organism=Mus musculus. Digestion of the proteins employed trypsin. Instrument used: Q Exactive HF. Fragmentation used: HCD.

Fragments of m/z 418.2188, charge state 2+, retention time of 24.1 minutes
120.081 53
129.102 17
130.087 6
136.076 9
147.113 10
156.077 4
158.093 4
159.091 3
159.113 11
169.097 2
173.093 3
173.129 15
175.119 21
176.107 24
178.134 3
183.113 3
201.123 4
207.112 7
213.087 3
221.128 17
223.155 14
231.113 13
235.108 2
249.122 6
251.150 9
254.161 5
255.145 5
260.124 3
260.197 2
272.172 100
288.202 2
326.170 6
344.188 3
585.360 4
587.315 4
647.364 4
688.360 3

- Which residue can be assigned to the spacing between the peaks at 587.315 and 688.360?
  Difference 101.045, in line with threonine (T) (residue mass 101.048).

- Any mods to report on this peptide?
  Nope.

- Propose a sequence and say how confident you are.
  FTVTDPR
Estimated confidence: very likely, 95%
Could also be: n/a

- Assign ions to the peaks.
  y1 +R (175.12) | y2 +P (272.17) | y5 +VTD (587.32) | y6 +T (688.36) | b2 +FT (249.12) | y1-17 (158.09) | y2-18 (254.16) | y2-17 (255.15) | b2-18 (231.11) | a2 (221.13) | int TV-28 (173.13) | int TV-18 (183.11) | int TV (201.12) | int DP (213.09) | Imm-F (120.08)

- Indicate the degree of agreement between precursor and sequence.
  Computed m/z 418.2191, giving -0.6 ppm error.

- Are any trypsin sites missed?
  None were missed.